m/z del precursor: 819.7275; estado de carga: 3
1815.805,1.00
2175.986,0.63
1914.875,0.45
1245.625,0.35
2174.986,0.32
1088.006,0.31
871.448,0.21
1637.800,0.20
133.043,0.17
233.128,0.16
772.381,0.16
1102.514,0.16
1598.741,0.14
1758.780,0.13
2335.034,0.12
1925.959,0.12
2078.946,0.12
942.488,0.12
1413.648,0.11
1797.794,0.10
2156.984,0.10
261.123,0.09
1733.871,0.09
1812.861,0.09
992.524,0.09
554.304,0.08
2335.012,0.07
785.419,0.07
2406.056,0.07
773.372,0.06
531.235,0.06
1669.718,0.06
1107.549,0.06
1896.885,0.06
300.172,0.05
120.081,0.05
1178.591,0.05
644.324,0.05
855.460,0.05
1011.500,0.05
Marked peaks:
- 785.419: y7
- 1245.625: y11
- 1733.871: y15
- 120.081: imm F
- 133.043: imm C(cam)
Sequence: (pyro)-QC(cam)HLTTPIMFPPEHPVEEVGR (low)
Neutral mass: 2456.161 Da

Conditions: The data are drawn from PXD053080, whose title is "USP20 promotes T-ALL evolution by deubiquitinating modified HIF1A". The sample under study is from Homo sapiens. Experimental condition: material: cell lysate immunoprecipitate; genotype: USP20-Flag overexpression; treatment: anti-Flag (USP20-Flag) pull-down. Enzyme: trypsin. Spectra from Orbitrap Exploris 480. Where isotope peaks gave a fragment's charge, it was converted to its singly charged m/z.